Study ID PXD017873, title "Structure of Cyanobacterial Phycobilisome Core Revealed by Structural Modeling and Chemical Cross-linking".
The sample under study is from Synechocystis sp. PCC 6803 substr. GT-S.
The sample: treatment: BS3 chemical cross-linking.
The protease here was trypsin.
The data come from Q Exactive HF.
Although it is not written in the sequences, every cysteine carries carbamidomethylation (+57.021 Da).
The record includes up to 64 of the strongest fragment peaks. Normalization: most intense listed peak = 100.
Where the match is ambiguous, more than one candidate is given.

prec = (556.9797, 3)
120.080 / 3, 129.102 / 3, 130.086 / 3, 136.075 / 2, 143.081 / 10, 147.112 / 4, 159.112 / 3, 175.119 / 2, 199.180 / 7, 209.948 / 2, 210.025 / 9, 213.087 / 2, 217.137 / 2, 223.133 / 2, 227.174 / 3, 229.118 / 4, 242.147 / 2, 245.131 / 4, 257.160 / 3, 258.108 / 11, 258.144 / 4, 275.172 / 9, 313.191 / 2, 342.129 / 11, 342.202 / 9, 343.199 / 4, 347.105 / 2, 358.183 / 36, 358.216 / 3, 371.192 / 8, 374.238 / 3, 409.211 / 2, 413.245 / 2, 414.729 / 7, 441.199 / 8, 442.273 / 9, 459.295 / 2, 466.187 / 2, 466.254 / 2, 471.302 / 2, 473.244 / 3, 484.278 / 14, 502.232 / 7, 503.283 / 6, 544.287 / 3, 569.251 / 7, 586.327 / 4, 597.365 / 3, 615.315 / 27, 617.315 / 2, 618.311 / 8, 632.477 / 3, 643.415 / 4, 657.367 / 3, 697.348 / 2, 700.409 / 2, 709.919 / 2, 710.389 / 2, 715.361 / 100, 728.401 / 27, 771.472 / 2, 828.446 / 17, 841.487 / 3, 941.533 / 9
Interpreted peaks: 147.11 (y1), 275.17 (y2), 374.24 (y3), 503.28 (y4), 618.31 (y5), 715.36 (y6), 358.18 (y6(2+)), 828.45 (y7), 414.73 (y7(2+)), 941.53 (y8), 143.08 (b2), 258.11 (b3), 371.19 (b4), 484.28 (b5), 615.32 (b6), 728.40 (b7), 841.49 (b8), 129.10 (y1-H2O), 130.09 (y1-NH3), 257.16 (y2-H2O), 258.14 (y2-NH3), 697.35 (y6-H2O), 710.39 (b7-H2O), 343.20 (a4), 700.41 (a7), 199.18 (int LI-CO), 213.09 (int PD), 217.14 (int IM-CO), 227.17 (int LI), 229.12 (int DL), 245.13 (int IM), 342.13 (int PDE), 342.20 (int DLI), 358.22 (int LIM), 441.20 (int PDEV), 471.30 (int LIMI), 473.24 (int DLIM)
Top hit: AADLIMILLPDEVQK (almost certain, 99%)
Mods: none | Chemical formula: C75H129N17O23S | Monoisotopic mass: 1667.9168 Da | Precursor mass error: +0.3 ppm | Intensity explained: 81% | From protein: Ketol-acid reductoisomerase (NADP(+)) (ilvC, P29107) | Taxon: Synechocystis sp. | Residues whose order the peaks leave open: none